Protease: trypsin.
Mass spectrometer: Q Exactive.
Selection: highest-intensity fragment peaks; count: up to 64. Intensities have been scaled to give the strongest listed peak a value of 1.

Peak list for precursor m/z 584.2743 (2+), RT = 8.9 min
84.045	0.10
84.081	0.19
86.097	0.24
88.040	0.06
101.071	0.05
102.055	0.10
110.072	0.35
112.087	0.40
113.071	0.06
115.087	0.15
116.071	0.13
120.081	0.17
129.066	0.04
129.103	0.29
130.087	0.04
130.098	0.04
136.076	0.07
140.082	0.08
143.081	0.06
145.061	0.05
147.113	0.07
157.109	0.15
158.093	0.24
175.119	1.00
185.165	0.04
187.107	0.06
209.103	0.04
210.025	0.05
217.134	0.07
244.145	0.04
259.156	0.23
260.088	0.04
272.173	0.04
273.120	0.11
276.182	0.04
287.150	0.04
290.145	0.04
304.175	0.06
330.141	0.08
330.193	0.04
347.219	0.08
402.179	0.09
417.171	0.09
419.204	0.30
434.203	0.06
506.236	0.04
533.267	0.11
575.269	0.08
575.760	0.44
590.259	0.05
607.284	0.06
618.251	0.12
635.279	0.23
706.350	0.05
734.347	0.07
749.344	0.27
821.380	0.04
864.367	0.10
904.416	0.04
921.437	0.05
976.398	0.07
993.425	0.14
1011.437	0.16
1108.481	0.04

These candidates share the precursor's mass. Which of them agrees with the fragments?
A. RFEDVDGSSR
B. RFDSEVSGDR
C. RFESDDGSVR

B, sequence RFDSEVSGDR.

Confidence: 99%
Identified fragments:
y1	175.12
y2	290.15
y4	434.20
y5	533.27
y7	749.34
y8	864.37
y9	1011.44
b2	304.18
b3	419.20
b4	506.24
b5	635.28
b6	734.35
b7	821.38
b9	993.43
y1-H2O	157.11
y1-NH3	158.09
y2-NH3	273.12
y3-NH3	330.14
y4-NH3	417.17
b2-NH3	287.15
b3-NH3	402.18
b5-NH3	618.25
b9-NH3	976.40
a2	276.18
a5	607.28
a6	706.35
prec-H2O++	575.27
prec-NH3++	575.76
internal SG	145.06
internal VS	187.11
internal SGD	260.09
imm(E-H2O)	84.05
imm(D)	88.04
imm(E)	102.06
imm(R-NH3)	112.09
imm(F)	120.08